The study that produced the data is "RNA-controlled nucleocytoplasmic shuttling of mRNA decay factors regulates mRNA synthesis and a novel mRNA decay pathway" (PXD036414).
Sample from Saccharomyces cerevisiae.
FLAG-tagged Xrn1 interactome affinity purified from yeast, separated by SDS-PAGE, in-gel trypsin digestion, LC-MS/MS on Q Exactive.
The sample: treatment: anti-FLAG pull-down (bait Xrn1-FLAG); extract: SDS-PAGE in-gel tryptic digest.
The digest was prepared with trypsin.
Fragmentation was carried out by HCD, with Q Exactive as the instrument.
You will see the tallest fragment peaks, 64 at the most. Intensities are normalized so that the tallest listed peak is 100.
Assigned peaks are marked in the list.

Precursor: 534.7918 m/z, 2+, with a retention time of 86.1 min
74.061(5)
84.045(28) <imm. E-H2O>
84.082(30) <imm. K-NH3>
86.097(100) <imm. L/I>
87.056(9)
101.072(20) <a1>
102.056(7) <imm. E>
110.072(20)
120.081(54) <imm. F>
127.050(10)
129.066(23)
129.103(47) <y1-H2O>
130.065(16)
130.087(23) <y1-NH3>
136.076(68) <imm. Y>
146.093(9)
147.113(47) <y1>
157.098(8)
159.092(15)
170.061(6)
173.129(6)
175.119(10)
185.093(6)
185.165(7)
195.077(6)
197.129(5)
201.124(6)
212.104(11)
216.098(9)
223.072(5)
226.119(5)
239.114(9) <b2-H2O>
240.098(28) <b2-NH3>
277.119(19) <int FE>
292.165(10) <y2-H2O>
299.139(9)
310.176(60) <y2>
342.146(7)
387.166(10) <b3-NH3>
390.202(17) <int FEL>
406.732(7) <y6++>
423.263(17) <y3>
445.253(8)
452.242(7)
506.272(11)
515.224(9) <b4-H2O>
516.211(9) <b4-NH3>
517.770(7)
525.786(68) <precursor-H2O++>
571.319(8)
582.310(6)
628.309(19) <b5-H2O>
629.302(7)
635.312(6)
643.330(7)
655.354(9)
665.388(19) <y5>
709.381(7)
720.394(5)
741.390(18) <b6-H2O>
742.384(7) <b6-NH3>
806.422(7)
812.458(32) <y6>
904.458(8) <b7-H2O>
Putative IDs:
1. QQFELIYK | almost certain
Modified residues: none
Formula: C51H77N11O14
Calculated monoisotopic mass: 1067.5651 Da
Error: +3.6 ppm
Explained intensity: 72%
Bonds covered: 5 of 7
Taxon: Saccharomyces cerevisiae
Precursor neutral mass: 1067.569 Da
Order taken from the database: E4-L5